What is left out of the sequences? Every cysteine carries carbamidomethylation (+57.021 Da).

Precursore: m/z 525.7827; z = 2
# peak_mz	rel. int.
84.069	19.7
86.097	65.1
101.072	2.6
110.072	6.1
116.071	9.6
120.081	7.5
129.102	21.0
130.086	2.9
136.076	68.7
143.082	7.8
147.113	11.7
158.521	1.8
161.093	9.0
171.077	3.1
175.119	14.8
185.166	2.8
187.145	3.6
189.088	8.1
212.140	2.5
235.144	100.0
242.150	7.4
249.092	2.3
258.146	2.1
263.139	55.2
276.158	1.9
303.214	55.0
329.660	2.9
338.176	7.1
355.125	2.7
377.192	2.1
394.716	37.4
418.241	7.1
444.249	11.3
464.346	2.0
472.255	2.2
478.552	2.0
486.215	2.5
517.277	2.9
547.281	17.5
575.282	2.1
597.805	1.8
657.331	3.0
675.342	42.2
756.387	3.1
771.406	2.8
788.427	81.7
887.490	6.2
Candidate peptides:
1) YVIQEDKR (confident, 99%)
Molecular formula: C46H75N13O15 | Calculated mass: 1049.5506 Da | Share of listed intensity explained: 80% | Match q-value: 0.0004 | Neutral mass: 1049.551 Da | Stretches of unproven order: none
What each peak is:
86.097 → imm(L/I)
101.072 → imm(Q)
136.076 → imm(Y)
175.119 → y1+
235.144 → a2+
242.150 → internal IQ
263.139 → b2+
303.214 → y2+
329.660 → y5-NH3++
338.176 → y5++
394.716 → y6++
418.241 → y3+
444.249 → y7++
547.281 → y4+
657.331 → y5-H2O+
675.342 → y5+
771.406 → y6-NH3+
788.427 → y6+
887.490 → y7+

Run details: Source species: Xenopus laevis. Digested with trypsin. Measurements were performed with Q Exactive as the instrument.